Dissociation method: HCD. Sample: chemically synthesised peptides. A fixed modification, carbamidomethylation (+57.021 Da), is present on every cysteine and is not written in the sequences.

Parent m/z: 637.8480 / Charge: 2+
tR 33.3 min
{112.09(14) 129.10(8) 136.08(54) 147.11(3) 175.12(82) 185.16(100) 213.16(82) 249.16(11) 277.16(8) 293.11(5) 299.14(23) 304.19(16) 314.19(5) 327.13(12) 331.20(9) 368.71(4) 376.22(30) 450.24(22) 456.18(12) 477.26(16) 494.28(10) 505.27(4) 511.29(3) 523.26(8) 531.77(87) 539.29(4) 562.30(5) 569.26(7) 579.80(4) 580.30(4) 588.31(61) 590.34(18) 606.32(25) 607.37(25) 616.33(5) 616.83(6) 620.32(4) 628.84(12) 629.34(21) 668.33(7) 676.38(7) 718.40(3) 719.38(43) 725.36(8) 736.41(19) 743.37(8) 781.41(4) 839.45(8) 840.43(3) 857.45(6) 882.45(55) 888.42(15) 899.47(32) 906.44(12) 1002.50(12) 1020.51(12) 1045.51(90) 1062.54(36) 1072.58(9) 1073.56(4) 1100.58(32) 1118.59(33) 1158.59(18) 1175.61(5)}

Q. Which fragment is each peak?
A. Imm-R-NH3 (112.09), Imm-Y (136.08), y1 (175.12), a2 (185.16), b2 (213.16), internal LY-CO (249.16), internal LY (277.16), internal YE (293.11), internal YY-CO (299.14), y4^2 (304.19), y2-NH3 (314.19), internal YY (327.13), y5^2 (368.71), b3 (376.22), y6^2 (450.24), internal YYE (456.18), y3-NH3 (477.26), y3 (494.28), a4 (511.29), y7-NH3^2 (523.26), y7^2 (531.77), b4 (539.29), internal ELYR (562.30), internal LYYE (569.26), y8-NH3^2 (579.80), y8-NH3^2 iso1 (580.30), y8^2 (588.31), y4-NH3 (590.34), y4 (607.37), p-H2O^2 (628.84), p-NH3^2 (629.34), b5 (668.33), y5-H2O (718.40), y5-NH3 (719.38), y5 (736.41), b6 (781.41), y6-NH3 (882.45), y6 (899.47), y7-NH3 (1045.51), y7 (1062.54), a8 (1072.58), b8 (1100.58), y8-NH3 (1158.59)

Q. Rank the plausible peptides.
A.
1. VLYYELYRR (confidence 99%)

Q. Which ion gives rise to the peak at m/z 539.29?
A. Peak at m/z 539.29, assigned b4: the first 4 residues (VLYY), charge 1+.